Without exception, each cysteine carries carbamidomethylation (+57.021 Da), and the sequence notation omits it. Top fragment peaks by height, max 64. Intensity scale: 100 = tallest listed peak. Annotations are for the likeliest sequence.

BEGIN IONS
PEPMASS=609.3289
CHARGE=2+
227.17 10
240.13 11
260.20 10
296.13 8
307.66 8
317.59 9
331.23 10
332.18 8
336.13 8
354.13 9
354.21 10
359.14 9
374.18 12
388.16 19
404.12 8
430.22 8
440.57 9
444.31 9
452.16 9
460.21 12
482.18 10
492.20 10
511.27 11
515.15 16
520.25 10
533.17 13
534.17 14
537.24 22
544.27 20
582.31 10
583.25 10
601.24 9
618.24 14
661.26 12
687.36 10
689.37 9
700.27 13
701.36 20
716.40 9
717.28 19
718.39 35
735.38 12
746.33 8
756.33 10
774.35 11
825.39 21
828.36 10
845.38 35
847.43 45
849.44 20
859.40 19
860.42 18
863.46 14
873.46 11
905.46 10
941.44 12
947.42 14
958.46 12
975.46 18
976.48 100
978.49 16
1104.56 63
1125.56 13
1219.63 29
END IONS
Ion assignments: y2 +LK (260.20); y3 +A (331.23); y4 +I (444.31); y6 +NC (718.39); y7 +E (847.43); y8 +E (976.48); y9 +K (1104.56); b5^2+ (307.66); b6 +C (774.35); b8 +IA (958.46); y6-NH3 (701.36); y9-NH3^2+ (544.27); b3-NH3 (354.21); b6-H2O (756.33); b8-NH3 (941.44); int NCI (388.16)
Putative IDs:
* LKEENCIALK, probability 0.99
Modifications: only the fixed ones; Calculated mass: 1216.6486 Da; Mass error: -4.4 ppm; Matched intensity: 39%; Bonds covered: 8 of 9; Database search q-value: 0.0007; Precursor neutral mass: 1216.643 Da; Order not fixed by the main ion series: L9-K10

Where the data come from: organism=Mus musculus. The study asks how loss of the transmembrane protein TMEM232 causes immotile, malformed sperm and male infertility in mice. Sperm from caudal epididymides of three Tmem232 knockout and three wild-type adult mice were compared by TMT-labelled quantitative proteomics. The sample: material: sperm from caudal epididymis; time: 8 weeks old; multiplexed genotypes: Tmem232 knockout and wild type. Protein digestion was performed with trypsin. Spectrometer: timsTOF Pro. Fragments with a clear isotope pattern were recalculated as singly charged ions.